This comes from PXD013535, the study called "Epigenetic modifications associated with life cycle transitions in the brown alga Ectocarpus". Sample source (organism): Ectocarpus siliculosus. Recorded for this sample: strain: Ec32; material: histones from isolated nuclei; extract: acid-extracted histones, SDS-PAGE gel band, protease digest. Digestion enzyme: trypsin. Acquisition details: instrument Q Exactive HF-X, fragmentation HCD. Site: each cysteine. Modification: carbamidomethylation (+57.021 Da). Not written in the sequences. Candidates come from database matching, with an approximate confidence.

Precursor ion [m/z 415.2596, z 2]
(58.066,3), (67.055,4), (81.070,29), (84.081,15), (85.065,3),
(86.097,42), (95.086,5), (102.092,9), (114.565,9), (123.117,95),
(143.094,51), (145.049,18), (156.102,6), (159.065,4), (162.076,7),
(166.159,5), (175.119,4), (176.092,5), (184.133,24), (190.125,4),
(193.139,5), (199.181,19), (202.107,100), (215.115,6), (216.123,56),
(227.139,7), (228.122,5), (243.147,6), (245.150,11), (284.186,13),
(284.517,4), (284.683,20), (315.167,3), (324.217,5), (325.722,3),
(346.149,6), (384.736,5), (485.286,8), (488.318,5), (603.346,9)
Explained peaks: y1 (175.119) | y4 (488.318) | y5 (603.346) | a2 (199.181) | imm. L/I (86.097)
Likeliest peptide: IIDLSLR (0.90)
Modified residues: none | Formula: C37H68N10O11 | Mass error: -2.7 ppm | Explained intensity: 12% | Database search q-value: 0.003 | From protein: ATP synthase subunit delta, chloroplastic (atpD, D1J796) | Residues: 183-189 | Precursor neutral mass: 828.505 Da | Stretches of unproven order: L4-L6